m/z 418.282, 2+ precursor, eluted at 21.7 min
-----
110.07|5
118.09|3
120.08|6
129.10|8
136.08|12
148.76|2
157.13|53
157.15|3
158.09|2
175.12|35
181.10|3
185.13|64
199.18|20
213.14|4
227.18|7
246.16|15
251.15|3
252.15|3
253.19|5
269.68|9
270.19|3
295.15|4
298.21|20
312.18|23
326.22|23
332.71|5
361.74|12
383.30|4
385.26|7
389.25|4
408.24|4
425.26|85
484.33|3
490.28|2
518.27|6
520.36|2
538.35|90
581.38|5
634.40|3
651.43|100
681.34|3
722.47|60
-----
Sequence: LALILHR, probability 0.99
Elemental formula: C39H70N12O8
Intensity explained: 85%
Backbone bonds with an ion: 6 of 6
Protein match: RNA-binding protein YlmH, contains S4-like domain (SAMN02745219_00669, A0A1M6CGK4)
Measured neutral mass: 834.549 Da
Stretches of unproven order: none
Peaks accounted for: 175.12 -> y(1) +R, 312.18 -> y(2) +H, 425.26 -> y(3) +L, 538.35 -> y(4) +I, 269.68 -> y(4)++, 651.43 -> y(5) +L, 326.22 -> y(5)++, 722.47 -> y(6) +A, 361.74 -> y(6)++, 185.13 -> b(2) +LA, 298.21 -> b(3) +L, 158.09 -> y(1)-NH3, 295.15 -> y(2)-NH3, 408.24 -> y(3)-NH3, 634.40 -> y(5)-NH3, 157.13 -> a(2), 199.18 -> int LI-CO, 227.18 -> int LI, 251.15 -> int LH, 110.07 -> imm(H)

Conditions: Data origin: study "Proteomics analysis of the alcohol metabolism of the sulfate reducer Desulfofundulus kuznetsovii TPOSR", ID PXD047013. Sample source (organism): Desulfofundulus sp. TPOSR. Sample details: strain: TPOSR (DSM 110707); genome: GCF_011393055.1; material: cells; treatment: lactate (20 mM) as electron donor; time: mid-exponential phase. Proteins were proteolysed with trypsin. Instrument = Orbitrap Exploris 480; fragmentation = HCD.